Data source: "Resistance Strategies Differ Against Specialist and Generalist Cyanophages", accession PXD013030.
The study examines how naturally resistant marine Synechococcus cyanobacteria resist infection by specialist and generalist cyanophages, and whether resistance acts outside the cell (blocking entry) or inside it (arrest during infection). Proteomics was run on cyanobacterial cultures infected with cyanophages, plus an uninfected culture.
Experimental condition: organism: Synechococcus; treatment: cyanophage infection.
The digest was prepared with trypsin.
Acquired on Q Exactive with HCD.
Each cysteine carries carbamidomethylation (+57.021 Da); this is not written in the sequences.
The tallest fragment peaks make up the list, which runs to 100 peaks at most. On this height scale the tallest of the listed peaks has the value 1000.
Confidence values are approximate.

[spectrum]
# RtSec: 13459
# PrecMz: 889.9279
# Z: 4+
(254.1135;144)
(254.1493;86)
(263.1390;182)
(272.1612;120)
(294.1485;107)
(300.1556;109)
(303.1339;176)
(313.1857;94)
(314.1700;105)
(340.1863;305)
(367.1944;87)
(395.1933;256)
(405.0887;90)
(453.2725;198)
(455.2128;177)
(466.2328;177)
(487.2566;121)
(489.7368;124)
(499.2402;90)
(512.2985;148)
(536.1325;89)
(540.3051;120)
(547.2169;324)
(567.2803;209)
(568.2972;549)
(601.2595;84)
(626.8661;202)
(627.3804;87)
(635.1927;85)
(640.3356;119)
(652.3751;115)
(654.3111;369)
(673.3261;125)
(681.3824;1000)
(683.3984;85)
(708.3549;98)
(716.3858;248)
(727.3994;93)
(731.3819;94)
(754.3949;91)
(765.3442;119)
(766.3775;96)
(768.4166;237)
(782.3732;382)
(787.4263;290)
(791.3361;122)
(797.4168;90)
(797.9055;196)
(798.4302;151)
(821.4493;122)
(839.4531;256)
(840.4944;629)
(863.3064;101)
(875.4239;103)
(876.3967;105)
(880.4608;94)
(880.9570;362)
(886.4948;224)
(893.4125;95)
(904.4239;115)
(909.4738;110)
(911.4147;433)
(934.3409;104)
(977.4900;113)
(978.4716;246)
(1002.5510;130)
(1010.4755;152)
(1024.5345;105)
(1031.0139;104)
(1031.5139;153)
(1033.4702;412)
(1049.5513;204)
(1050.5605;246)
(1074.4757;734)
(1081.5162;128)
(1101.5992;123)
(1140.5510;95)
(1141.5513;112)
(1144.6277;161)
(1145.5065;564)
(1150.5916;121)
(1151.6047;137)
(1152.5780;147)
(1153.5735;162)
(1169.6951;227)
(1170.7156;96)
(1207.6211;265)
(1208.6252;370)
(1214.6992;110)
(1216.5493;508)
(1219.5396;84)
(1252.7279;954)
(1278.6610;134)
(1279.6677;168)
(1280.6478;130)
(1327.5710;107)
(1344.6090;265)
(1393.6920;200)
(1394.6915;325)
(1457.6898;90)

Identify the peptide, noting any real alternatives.
LDPELLSAGQETCEAATLEALQAAYEQSTATM[Oxidation]K, 90%

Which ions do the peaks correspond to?
- 294.1485: y2
- 395.1933: y3
- 466.2328: y4
- 567.2803: y5
- 654.3111: y6
- 782.3732: y7
- 911.4147: y8
- 1074.4757: y9
- 1145.5065: y10
- 1216.5493: y11
- 1344.6090: y12
- 1457.6898: y13
- 455.2128: b4
- 568.2972: b5
- 681.3824: b6
- 768.4166: b7
- 839.4531: b8
- 1024.5345: b10
- 1153.5735: b11
- 765.3442: y7-NH3
- 893.4125: y8-H2O
- 1010.4755: y9-CH4SO
- 1081.5162: y10-CH4SO
- 1327.5710: y12-NH3
- 1393.6920: y13-CH4SO
- 821.4493: b8-H2O
- 540.3051: a5
- 254.1493: LSA-H2O internal
- 272.1612: LSA internal
- 313.1857: ALQ internal
- 314.1700: LEA internal
- 340.1863: PEL internal
- 453.2725: PELL internal
- 1394.6915: y13-CH4SO+i

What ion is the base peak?
At m/z 681.3824: b6, corresponding to the first 6 residues (LDPELL), charge 1+.

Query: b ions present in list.
b4, b5, b6, b7, b8, b10 and b11.

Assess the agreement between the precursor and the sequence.
The calculated m/z comes out at 889.9222, for an error of +6.4 ppm.

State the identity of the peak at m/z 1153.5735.
The signal at m/z 1153.5735 corresponds to b11, namely the first 11 residues (LDPELLSAGQE), charge 1+.